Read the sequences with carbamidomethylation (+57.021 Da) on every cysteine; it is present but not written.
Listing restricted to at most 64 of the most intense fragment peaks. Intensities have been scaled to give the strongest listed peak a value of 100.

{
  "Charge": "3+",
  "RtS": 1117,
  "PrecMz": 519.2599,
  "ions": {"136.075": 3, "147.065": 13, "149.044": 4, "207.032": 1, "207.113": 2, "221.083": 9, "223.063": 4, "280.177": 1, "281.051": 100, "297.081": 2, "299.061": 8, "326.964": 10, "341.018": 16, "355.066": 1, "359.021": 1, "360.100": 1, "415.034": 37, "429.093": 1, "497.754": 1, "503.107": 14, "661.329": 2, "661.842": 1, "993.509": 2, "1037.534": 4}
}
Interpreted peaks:
ion	m/z
y12(2+)	661.329
a2	207.113
immonium Y	136.075
Interpretation: YAGNGGVYGWDLKR
Confidence: 60%

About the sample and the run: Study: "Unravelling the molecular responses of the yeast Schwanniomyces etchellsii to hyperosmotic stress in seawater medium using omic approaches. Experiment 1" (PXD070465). The sample: organism: Schwanniomyces etchellsii; strain: CECT 11406; material: yeast cells. The proteins were cleaved with trypsin. The instrument used was TripleTOF 6600+.